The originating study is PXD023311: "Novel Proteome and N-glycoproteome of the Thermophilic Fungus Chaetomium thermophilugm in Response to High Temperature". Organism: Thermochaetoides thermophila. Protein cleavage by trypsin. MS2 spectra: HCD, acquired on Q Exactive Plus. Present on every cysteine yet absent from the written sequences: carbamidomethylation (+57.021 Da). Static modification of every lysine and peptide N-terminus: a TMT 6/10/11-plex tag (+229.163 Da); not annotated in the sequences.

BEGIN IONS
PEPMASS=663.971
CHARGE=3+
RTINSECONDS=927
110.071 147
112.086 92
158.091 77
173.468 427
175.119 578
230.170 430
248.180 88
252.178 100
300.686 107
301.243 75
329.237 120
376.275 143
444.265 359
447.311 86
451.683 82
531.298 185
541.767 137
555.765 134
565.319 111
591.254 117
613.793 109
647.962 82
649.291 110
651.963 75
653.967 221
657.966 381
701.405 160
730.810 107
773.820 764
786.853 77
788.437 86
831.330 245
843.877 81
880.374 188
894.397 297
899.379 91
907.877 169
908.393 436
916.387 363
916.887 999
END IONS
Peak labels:
| m/z | ion |
|---|---|
| 175.119 | y1+ |
| 649.291 | y7+ |
| 880.374 | y10+ |
| 773.820 | y18++ |
| 831.330 | y19++ |
| 329.237 | b1+ |
| 444.265 | b2+ |
| 531.298 | b3+ |
| 701.405 | b5+ |
| 788.437 | b6+ |
| 158.091 | y1-NH3+ |
| 301.243 | a1+ |
| 657.966 | precursor-H2O+++ |
| 112.086 | imm R-NH3 |
| 230.170 | tag ion |
Best hit: VDSIGSGGGEGSSSGSGGER with a sodium ion in place of a proton (+21.982 Da); the site is not settled [low, 40%]; else none of these [low, 60%]